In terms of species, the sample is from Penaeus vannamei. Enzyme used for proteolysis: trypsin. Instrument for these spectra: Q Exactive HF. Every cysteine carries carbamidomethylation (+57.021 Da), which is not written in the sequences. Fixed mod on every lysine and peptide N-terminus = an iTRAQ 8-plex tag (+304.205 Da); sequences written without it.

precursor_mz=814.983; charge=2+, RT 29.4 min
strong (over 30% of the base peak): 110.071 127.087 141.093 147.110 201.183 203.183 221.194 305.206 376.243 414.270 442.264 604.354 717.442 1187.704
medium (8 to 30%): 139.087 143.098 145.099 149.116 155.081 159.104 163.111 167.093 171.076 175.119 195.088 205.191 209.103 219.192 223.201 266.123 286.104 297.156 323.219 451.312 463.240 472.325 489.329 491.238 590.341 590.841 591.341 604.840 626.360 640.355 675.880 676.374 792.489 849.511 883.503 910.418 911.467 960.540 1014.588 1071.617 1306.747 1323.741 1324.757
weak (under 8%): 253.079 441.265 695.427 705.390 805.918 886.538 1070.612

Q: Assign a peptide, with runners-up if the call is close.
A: HPIQGPPFK
Certainty: good

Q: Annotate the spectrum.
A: 110.071: imm(H) | 414.270: a_1 | 442.264: b_1 | 451.312: y_1 | 695.427: y_3 | 792.489: y_4 | 849.511: y_5 | 960.540: y_6-17 | 1187.704: y_8

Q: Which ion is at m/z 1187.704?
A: m/z 1187.704 is labelled y_8, which refers to the last 8 residues (PIQGPPFK), charge 1+.

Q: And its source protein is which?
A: Putative xanthine dehydrogenase-like (C7M84_017828, A0A3R7LTW6), residues 1490 to 1498.